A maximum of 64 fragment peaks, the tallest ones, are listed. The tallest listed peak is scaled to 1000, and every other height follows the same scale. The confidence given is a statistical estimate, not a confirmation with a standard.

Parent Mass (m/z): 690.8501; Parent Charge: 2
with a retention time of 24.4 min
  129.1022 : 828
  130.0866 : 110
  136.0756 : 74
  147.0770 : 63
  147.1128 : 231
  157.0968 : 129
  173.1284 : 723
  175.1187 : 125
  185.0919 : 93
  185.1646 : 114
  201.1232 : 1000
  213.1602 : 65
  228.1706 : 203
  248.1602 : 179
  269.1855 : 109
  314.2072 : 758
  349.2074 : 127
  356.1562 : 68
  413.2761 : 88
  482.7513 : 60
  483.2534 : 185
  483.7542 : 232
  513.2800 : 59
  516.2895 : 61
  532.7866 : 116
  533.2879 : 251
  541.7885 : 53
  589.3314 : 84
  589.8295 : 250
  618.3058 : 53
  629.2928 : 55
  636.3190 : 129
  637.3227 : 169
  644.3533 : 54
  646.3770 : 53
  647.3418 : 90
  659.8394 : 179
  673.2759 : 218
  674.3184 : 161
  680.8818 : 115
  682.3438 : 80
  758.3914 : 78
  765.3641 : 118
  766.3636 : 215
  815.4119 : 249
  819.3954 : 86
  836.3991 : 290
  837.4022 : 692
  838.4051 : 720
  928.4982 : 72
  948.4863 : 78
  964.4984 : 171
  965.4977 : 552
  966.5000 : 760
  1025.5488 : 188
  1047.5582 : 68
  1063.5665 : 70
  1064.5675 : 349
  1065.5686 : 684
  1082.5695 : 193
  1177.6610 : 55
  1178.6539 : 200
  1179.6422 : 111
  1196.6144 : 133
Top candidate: SPNGPLGNQNRVQ, probable
Calculated mass: 1379.6906 Da
Precursor mass error: -3.6 ppm
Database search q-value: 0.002
From protein: Protein Z, vitamin K-dependent plasma glycoprotein b (A0A8C4HB33)
Residues: 388-400
Organism: Dicentrarchus labrax
Measured neutral mass: 1379.686 Da
Peptide ends: one end was not made by the enzyme
Residues whose order the peaks leave open: N10-V12
Peak assignments:
y1: 147.0770
a2: 157.0968
b2: 185.0919
b4: 356.1562
y9²⁺: 513.2800
y4: 516.2895
y10²⁺: 541.7885
y5: 644.3533
y12²⁺: 647.3418
p-NH3²⁺: 682.3438
y6: 758.3914
y7: 815.4119
y8: 928.4982
y9: 1025.5488
y10: 1082.5695
y11: 1196.6144

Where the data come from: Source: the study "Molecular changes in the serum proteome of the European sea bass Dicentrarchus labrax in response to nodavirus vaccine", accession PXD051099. The biological material was derived from Dicentrarchus labrax. Sample details: material: blood serum. Peptides were generated by digestion with trypsin. Acquisition instrument: Orbitrap Exploris 480.